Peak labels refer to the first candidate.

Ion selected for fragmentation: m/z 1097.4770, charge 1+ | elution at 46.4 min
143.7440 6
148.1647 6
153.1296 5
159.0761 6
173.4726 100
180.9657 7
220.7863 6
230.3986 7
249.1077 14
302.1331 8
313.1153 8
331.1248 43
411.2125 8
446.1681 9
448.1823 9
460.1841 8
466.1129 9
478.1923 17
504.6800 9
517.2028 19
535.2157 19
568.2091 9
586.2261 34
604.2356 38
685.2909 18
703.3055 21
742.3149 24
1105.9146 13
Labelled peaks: [(249.1077, "y2"), (159.0761, "b2"), (331.1248, "b4"), (478.1923, "b5"), (535.2157, "b6"), (302.1331, "y3-H2O"), (517.2028, "b6-H2O"), (604.2356, "b7-H2O"), (703.3055, "b8-H2O")]
Call: SAGDFGSVGATE - 0.90
Calculated mass: 1096.4673 Da; Precursor mass error: +2.2 ppm; Matched intensity: 38%; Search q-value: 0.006; Organism: Homo sapiens; Precursor neutral mass: 1096.470 Da; Order not fixed by the main ion series: S1-A2, G3-D4, S7-A10, T11-E12

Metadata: Source organism: Homo sapiens. Sample details: material: B lymphoblastoid cells (EBV-transformed), HLA-DQ8 immunopurified peptides; extract: anti-HLA-DQ immunoaffinity, acid elution. The peptides were not produced by a protease digestion step. The mass spectrometer used for acquisition was Orbitrap Fusion.